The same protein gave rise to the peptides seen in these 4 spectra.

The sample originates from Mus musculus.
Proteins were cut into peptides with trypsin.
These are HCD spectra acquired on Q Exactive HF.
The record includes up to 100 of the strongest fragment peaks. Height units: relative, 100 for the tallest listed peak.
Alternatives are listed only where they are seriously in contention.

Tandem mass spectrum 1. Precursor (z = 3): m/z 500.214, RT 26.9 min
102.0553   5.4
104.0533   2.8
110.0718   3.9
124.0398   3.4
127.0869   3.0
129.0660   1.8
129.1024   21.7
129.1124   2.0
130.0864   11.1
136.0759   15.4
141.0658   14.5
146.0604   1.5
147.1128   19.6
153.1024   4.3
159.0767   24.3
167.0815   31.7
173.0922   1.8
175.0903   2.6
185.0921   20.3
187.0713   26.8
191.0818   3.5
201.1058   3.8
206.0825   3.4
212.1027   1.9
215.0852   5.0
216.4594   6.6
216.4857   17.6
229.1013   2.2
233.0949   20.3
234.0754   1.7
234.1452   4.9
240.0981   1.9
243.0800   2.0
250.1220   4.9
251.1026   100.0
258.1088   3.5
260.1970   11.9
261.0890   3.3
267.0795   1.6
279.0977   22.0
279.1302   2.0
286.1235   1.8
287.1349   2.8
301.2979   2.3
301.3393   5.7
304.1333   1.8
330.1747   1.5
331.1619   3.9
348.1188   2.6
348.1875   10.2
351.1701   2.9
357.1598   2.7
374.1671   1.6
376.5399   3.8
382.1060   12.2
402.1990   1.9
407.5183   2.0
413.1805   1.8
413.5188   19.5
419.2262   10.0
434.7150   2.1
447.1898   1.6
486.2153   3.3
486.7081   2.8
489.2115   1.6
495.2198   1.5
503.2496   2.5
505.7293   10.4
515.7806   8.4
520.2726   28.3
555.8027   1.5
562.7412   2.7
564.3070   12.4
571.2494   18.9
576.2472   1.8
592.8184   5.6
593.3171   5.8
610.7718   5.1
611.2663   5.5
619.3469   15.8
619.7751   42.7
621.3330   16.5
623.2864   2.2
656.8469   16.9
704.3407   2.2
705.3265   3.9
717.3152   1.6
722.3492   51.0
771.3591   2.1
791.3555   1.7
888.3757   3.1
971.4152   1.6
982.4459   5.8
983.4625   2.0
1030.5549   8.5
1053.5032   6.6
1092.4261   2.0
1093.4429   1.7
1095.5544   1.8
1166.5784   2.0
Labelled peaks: 102.0553 -> a1, 104.0533 -> Imm-M, 129.1024 -> y1-H2O, 129.1124 -> Imm-R, 130.0864 -> y1-NH3, 147.1128 -> y1, 167.0815 -> y3-H2O²⁺, 233.0949 -> a2, 243.0800 -> b2-H2O, 250.1220 -> y2, 261.0890 -> b2, 287.1349 -> int QTG, 351.1701 -> y3, 374.1671 -> int TGNT, 413.5188 -> y11³⁺, 505.7293 -> y9²⁺, 562.7412 -> y10-NH3²⁺, 571.2494 -> y10²⁺, 610.7718 -> y11-H2O²⁺, 611.2663 -> y11-NH3²⁺, 619.7751 -> y11²⁺, 623.2864 -> y6, 717.3152 -> int PMCRQT
First choice: EMPMCRQTGNTCK (confidence 0.99)
Probable second peptide in the scan: DYCVTANSK/2 at m/z 500.72, with 234.1452 -> y2, 279.0977 -> b2, 348.1875 -> y3, 382.1060 -> b3, 419.2262 -> y4, 520.2726 -> y5, 722.3492 -> y7

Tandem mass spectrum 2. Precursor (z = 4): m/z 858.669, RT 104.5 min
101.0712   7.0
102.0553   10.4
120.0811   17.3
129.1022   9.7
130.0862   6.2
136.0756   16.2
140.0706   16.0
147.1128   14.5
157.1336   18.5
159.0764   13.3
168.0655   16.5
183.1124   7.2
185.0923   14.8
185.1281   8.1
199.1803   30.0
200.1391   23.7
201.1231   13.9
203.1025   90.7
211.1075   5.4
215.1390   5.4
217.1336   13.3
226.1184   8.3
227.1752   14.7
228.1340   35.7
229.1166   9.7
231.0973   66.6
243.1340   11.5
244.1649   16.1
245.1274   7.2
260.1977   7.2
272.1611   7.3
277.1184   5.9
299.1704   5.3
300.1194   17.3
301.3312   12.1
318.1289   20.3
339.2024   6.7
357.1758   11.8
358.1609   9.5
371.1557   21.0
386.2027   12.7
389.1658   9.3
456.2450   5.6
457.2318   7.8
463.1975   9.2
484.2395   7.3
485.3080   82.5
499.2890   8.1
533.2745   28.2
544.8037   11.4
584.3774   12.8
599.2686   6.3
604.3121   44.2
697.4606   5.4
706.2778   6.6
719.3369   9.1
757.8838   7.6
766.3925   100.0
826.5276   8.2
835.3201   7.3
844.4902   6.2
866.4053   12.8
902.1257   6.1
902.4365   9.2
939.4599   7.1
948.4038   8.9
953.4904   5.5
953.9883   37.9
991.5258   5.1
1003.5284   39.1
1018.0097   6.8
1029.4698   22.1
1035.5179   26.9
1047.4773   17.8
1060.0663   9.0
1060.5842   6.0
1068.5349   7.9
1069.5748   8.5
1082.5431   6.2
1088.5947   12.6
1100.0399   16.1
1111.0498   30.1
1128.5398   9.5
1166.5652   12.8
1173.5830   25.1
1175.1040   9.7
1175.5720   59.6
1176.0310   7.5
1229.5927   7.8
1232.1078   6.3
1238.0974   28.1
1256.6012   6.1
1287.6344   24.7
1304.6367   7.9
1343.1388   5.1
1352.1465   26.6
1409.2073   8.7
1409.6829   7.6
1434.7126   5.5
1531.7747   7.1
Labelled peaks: 101.0712 -> Imm-Q, 102.0553 -> Imm-E, 120.0811 -> Imm-F, 129.1022 -> y1-H2O, 130.0862 -> y1-NH3, 136.0756 -> Imm-Y, 147.1128 -> y1, 203.1025 -> a2, 231.0973 -> b2, 272.1611 -> int SAL, 299.1704 -> int ALN, 300.1194 -> b3-H2O, 318.1289 -> b3, 357.1758 -> int NIE, 358.1609 -> int EVE, 371.1557 -> b4-H2O, 386.2027 -> int SALN, 389.1658 -> b4, 456.2450 -> int NIEV, 484.2395 -> b5-H2O, 533.2745 -> y5, 599.2686 -> b6-NH3, 604.3121 -> y6, 719.3369 -> y7, 866.4053 -> y8, 939.4599 -> y23³⁺, 953.9883 -> y16²⁺, 1029.4698 -> y9, 1035.5179 -> y17²⁺, 1100.0399 -> y18²⁺, 1128.5398 -> y10, 1173.5830 -> y19²⁺, 1229.5927 -> y20-NH3²⁺, 1238.0974 -> y20²⁺, 1256.6012 -> y11, 1287.6344 -> y21²⁺, 1343.1388 -> y22-H2O²⁺, 1352.1465 -> y22²⁺
First choice: TESALNIEVEFEYPFRLHQVYFDAPSCVK (confidence 0.99)

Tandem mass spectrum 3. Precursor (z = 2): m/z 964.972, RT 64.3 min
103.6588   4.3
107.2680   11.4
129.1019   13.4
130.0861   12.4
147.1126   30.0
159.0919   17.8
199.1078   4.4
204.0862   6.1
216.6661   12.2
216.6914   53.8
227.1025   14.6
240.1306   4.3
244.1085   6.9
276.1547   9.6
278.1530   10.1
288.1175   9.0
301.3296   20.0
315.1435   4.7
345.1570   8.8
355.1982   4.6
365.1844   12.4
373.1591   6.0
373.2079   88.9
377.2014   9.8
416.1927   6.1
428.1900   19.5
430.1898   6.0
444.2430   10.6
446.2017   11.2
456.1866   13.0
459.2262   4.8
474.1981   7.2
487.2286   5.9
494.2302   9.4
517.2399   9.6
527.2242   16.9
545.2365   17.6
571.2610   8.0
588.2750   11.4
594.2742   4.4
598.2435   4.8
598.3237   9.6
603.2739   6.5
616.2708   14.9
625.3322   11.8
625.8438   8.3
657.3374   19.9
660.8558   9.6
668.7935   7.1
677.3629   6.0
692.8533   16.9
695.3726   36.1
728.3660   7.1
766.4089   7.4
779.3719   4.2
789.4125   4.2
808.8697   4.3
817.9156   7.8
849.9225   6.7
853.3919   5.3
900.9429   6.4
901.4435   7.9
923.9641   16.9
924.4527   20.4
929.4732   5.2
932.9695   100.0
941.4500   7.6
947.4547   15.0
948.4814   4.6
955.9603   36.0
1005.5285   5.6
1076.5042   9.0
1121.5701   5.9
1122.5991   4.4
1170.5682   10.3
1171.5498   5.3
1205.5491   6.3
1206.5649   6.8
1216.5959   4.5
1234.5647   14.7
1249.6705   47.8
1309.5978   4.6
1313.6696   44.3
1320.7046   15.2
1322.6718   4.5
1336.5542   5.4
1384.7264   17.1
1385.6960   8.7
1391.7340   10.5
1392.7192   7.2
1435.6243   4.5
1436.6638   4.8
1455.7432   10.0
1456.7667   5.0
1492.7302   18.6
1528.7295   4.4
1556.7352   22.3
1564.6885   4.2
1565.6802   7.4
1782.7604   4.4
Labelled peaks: 129.1019 -> y1-H2O, 130.0861 -> y1-NH3, 147.1126 -> y1, 159.0919 -> Imm-W, 276.1547 -> y2, 288.1175 -> b3, 315.1435 -> int GWA, 345.1570 -> int TGW, 355.1982 -> y3-H2O, 373.2079 -> y3, 416.1927 -> int TGWA, 444.2430 -> y4, 446.2017 -> a4, 456.1866 -> b4-H2O, 474.1981 -> b4, 517.2399 -> a5, 527.2242 -> b5-H2O, 545.2365 -> b5, 588.2750 -> a6, 598.3237 -> y6, 616.2708 -> b6, 657.3374 -> y12²⁺, 660.8558 -> y13-CH4SO²⁺, 677.3629 -> y7-H2O, 692.8533 -> y13²⁺, 695.3726 -> y7, 728.3660 -> y14²⁺, 766.4089 -> y8, 849.9225 -> y16²⁺, 932.9695 -> parent-CH4SO²⁺, 955.9603 -> parent-H2O²⁺, 1170.5682 -> b11-CH4SO, 1206.5649 -> a11, 1234.5647 -> b11, 1249.6705 -> y12-CH4SO, 1313.6696 -> y12, 1320.7046 -> y13-CH4SO, 1391.7340 -> y14-CH4SO, 1455.7432 -> y14, 1492.7302 -> b15-CH4SO, 1528.7295 -> a15, 1556.7352 -> b15
First choice: ETGWAAPFM(+15.99)RAPPGAPEK (confidence 0.99)
Probable second peptide in the scan: LAEQAERYDEMVESMK/2 at m/z 964.94, with 278.1530 -> y2, 365.1844 -> y3, 494.2302 -> y4, 1076.5042 -> b9, 1205.5491 -> b10, 1564.6885 -> b13, 1782.7604 -> b15

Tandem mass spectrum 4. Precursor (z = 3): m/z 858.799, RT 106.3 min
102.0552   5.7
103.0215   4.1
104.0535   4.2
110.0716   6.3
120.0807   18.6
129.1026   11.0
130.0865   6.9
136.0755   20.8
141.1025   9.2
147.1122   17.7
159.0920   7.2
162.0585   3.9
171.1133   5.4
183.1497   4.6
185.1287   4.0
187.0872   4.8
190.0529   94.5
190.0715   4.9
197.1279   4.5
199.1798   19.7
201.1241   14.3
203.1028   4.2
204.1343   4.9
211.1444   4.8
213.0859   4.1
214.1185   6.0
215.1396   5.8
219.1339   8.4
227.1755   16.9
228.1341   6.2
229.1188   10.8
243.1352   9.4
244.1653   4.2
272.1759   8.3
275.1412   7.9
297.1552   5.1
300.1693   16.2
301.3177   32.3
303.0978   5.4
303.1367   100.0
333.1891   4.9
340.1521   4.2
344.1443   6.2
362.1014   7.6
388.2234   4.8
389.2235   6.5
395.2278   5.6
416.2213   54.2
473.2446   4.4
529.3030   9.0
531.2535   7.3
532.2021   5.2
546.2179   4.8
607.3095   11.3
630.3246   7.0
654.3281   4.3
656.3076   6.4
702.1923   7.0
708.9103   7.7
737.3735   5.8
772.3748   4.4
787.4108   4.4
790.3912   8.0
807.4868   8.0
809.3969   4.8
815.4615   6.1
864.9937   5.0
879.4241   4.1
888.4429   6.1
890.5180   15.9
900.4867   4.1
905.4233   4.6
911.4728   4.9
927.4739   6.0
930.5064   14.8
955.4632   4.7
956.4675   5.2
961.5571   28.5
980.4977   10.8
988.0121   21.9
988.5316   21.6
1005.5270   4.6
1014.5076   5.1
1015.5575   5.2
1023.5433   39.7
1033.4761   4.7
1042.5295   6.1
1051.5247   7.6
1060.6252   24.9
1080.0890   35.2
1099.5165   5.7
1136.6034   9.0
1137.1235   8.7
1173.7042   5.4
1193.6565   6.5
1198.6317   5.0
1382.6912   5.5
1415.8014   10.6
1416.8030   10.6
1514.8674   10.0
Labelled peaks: 104.0535 -> Imm-M, 120.0807 -> Imm-F, 129.1026 -> y1-H2O, 130.0865 -> y1-NH3, 147.1122 -> y1, 162.0585 -> a1, 171.1133 -> int VA, 185.1287 -> int LA, 190.0529 -> b1, 199.1798 -> int LL-CO, 214.1185 -> int VN, 227.1755 -> int LL, 228.1341 -> int VAG, 275.1412 -> a2, 303.1367 -> b2, 362.1014 -> int DMD, 388.2234 -> a3, 416.2213 -> b3, 529.3030 -> b4, 807.4868 -> y15²⁺, 864.9937 -> y16²⁺, 890.5180 -> y8, 930.5064 -> y17²⁺, 961.5571 -> y9, 988.0121 -> y18²⁺, 1023.5433 -> y19²⁺, 1060.6252 -> y10, 1080.0890 -> y20²⁺, 1173.7042 -> y11, 1415.8014 -> y13, 1416.8030 -> y13 M+1, 1514.8674 -> y14
First choice: (+42.01)-M(+15.99)LLLADMDVVNQLVAGGQFRVVK (confidence 0.99)

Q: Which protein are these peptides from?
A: Synaptophysin (Syp, Q62277).

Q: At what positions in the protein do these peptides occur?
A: MLLLADMDVVNQLVAGGQFRVVK (1-23), TESALNIEVEFEYPFRLHQVYFDAPSCVK (61-89), EMPMCRQTGNTCK (180-192), ETGWAAPFMRAPPGAPEK (226-243).

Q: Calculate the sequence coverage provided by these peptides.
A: 26%, that is 83 of 314 residues.